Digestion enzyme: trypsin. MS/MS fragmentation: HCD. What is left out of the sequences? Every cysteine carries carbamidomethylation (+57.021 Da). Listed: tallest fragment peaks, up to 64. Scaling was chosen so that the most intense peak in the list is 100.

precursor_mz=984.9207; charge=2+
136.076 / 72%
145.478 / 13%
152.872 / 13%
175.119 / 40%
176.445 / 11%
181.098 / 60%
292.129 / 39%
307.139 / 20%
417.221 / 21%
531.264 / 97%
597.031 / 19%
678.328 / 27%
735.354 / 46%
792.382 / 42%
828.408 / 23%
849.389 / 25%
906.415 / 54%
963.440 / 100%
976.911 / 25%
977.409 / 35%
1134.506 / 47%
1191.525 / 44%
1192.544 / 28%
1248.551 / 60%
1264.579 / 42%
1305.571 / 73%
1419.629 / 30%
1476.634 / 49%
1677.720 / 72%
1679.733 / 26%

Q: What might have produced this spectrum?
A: {"YQGGSGNGGGGNGGGGGFGGGGQR": 0.99}

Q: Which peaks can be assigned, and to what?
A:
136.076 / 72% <immonium Y>
145.478 / 13% <unknown>
152.872 / 13% <unknown>
175.119 / 40% <y1>
176.445 / 11% <unknown>
181.098 / 60% <unknown>
292.129 / 39% <b2>
307.139 / 20% <unknown>
417.221 / 21% <y4>
531.264 / 97% <y6>
597.031 / 19% <unknown>
678.328 / 27% <y7>
735.354 / 46% <y8>
792.382 / 42% <y9>
828.408 / 23% <unknown>
849.389 / 25% <y10>
906.415 / 54% <y11>
963.440 / 100% <y12>
976.911 / 25% <unknown>
977.409 / 35% <unknown>
1134.506 / 47% <y14>
1191.525 / 44% <y15>
1192.544 / 28% <unknown>
1248.551 / 60% <y16>
1264.579 / 42% <unknown>
1305.571 / 73% <y17>
1419.629 / 30% <unknown>
1476.634 / 49% <y19>
1677.720 / 72% <y22>
1679.733 / 26% <unknown>